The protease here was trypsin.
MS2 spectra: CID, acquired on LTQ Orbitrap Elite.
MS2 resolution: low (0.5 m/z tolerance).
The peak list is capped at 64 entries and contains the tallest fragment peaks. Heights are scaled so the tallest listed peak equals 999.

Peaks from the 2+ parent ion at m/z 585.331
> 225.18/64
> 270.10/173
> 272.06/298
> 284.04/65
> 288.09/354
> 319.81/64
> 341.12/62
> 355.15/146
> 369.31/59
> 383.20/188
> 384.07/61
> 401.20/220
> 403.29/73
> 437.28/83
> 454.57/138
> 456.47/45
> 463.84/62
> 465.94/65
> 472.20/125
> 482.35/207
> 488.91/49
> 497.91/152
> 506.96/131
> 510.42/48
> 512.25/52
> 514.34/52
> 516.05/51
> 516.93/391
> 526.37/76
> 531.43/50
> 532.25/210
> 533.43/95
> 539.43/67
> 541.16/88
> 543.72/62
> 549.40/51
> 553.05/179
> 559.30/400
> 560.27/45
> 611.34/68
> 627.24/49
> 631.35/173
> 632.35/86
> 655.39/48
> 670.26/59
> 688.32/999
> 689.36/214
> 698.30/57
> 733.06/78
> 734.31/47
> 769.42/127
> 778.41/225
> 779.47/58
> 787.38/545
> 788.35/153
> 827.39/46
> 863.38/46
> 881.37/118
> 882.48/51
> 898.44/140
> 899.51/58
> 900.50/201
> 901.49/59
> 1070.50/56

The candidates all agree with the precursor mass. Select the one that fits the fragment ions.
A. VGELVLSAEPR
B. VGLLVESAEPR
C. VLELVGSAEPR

Choose B, VGLLVESAEPR.

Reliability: firm
What each peak is: 270.10 is b3 | 272.06 is y2 | 355.15 is a4 | 383.20 is b4 | 401.20 is y3 | 472.20 is y4 | 482.35 is b5 | 541.16 is y5-H2O | 559.30 is y5 | 560.27 is y5 isotope | 611.34 is b6 | 670.26 is y6-H2O | 688.32 is y6 | 689.36 is y6 isotope | 698.30 is b7 | 769.42 is b8 | 787.38 is y7 | 788.35 is y7 isotope | 898.44 is b9 | 899.51 is b9 isotope | 900.50 is y8 | 901.49 is y8 isotope | 1070.50 is y10